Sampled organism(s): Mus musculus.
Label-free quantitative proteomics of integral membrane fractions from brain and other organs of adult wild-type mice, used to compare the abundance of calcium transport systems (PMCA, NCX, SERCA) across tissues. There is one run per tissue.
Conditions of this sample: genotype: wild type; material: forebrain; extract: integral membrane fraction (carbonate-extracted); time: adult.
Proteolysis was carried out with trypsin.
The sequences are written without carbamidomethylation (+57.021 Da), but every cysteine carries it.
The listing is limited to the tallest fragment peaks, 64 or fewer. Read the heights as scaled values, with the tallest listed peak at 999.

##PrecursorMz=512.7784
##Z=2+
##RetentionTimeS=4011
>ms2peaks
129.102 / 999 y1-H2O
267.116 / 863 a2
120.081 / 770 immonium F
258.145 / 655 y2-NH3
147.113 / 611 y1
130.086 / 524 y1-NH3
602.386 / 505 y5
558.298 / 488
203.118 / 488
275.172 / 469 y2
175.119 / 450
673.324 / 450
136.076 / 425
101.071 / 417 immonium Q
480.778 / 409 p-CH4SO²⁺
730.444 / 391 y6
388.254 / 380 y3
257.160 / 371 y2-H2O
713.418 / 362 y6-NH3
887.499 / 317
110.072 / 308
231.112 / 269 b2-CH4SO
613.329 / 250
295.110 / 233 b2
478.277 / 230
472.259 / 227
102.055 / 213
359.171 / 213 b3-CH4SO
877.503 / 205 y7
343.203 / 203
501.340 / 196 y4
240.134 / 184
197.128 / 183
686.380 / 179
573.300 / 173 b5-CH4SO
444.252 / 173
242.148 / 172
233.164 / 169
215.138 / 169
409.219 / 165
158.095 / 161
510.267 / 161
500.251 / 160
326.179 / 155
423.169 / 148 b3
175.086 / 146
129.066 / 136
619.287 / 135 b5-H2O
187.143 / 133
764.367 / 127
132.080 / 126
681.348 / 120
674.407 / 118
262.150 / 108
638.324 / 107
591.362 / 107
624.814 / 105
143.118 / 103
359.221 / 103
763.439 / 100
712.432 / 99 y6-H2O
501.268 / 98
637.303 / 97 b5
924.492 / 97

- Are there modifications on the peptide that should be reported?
  Yes, the peptide carries oxidation on M1.

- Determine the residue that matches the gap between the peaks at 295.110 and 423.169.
  A residue mass of 128.059, that of glutamine (Q), matches the observed gap of 128.059.

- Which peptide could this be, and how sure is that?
  - M[+15.9949]FQTLIQK: 99%

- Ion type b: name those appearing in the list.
  b2, b3 and b5.

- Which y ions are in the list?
  y1, y2, y3, y4, y5, y6 and y7.